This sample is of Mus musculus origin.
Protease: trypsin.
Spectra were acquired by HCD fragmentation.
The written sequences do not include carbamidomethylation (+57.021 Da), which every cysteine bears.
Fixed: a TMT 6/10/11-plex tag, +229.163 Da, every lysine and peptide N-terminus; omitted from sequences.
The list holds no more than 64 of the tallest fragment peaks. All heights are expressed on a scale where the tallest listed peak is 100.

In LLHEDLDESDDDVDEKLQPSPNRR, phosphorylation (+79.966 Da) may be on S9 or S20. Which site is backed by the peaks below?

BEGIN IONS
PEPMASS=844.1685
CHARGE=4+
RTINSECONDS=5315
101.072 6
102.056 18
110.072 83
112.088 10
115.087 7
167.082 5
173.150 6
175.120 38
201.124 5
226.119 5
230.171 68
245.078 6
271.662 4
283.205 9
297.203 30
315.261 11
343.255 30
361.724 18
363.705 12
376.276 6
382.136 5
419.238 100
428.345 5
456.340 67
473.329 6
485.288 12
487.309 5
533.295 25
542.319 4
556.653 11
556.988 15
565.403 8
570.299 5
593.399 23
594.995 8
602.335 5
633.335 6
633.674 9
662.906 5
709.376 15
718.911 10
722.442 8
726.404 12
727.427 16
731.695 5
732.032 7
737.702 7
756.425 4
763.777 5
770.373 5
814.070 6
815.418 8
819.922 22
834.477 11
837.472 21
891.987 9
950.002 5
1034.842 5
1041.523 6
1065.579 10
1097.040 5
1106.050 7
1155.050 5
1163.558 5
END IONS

It sits on S9: LLHEDLDES(ph)DDDVDEKLQPSPNRR. The modification must be on S9, not on S20, to fit y6^2 at 363.705, y10^3 at 485.288 and y10^2 at 727.427.

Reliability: 99%
Fragment assignments:
101.072: Imm-Q
102.056: Imm-E
110.072: Imm-H
112.088: Imm-R-17
175.120: y1
226.119: int. QP
230.171: whole tag
245.078: int. ED
271.662: y4^2
297.203: b3^2
315.261: a1
343.255: b1
361.724: b4^2
363.705: y6^2
382.136: int. HED
419.238: b5^2
428.345: a2
456.340: b2
485.288: y10^3
487.309: int. EK
533.295: b7^2
542.319: y4
556.653: y12^3
556.988: y12^3 M+1
565.403: a3
593.399: b3
594.995: y13^3
602.335: int. DEK
633.335: y14^3
633.674: y14^3 M+1
662.906: y9^2
709.376: y6-17
718.911: y10-17^2
722.442: b4
726.404: y6
727.427: y10^2
834.477: y12^2
837.472: b5
891.987: y13^2
1041.523: y16-98^2
1065.579: b7
1106.050: y17-98^2
1163.558: y18-98^2